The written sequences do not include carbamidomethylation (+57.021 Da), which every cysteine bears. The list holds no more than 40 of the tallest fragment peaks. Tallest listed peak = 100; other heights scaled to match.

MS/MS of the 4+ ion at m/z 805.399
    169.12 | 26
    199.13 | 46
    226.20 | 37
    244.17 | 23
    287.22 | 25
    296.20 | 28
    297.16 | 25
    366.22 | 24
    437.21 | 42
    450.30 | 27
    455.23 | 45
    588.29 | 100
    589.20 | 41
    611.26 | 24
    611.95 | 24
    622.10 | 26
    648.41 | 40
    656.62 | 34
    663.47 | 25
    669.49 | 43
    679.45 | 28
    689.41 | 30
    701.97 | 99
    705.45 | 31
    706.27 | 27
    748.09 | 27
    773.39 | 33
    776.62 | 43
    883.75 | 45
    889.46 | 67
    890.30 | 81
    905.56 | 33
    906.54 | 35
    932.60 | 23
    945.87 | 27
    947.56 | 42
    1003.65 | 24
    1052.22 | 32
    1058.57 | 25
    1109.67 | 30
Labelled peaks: none made
Assignment: no peptide assigned
Neutral mass: 3217.567 Da

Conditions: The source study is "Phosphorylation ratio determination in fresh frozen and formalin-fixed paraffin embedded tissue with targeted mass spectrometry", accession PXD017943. Sample origin: Homo sapiens. Conditions of this sample: material: fresh frozen brain tissue; clinical group: normal brain. Acquisition instrument: Orbitrap Fusion Lumos. Expect fragment mass errors of up to 0.5 m/z.